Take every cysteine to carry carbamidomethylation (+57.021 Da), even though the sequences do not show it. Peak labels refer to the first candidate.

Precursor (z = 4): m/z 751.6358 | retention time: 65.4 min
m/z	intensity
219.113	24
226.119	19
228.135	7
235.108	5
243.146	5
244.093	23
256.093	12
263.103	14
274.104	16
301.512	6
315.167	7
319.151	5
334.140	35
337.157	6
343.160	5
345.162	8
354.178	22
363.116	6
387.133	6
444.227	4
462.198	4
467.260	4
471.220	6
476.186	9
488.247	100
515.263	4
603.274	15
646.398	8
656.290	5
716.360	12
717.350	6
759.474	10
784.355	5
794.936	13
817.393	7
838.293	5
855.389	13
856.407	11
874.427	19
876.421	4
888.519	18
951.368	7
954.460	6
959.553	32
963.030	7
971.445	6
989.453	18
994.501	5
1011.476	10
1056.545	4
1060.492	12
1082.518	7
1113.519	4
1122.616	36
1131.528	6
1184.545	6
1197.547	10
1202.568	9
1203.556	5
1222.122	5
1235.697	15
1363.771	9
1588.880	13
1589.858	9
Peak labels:
646.40 → y5
759.47 → y6
888.52 → y7
959.55 → y8
1122.62 → y9
1235.70 → y10
1363.77 → y11
1588.88 → y13
794.94 → y13++
963.03 → y16++
1222.12 → y20++
219.11 → b2
334.14 → b3
462.20 → b5
228.14 → int. AGV
244.09 → int. DAG
343.16 → int. DAGV
354.18 → int. QPQ
467.26 → int. PQQL
Assignment: AFDAGVANFWHAQPQQLYAELTRLEK
P(correct): 0.99
Mods: none
Formula: C138H203N37O39
Theoretical neutral mass: 3002.5039 Da
Matched intensity: 39%
Measured neutral mass: 3002.514 Da
Residues the ladder does not order: A1-F2, A4-G5, A7-W10, H11-Q13, P14-Q15, T22-K26
Probably mixed in: DASMAMCALVAAADGTIDPSER (3+, m/z 751.34): b3 274.10, y4 488.25, y5 603.27, y6 716.36, b8 838.29, y8 874.43, b9 951.37, y9 989.45, y10 1060.49, y11 1131.53, y12 1202.57

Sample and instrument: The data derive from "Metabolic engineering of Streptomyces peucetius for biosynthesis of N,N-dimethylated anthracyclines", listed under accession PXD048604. Sample organism: Streptomyces peucetius subsp. caesius. The protease used was trypsin. Instrument and fragmentation method: Q Exactive HF, HCD.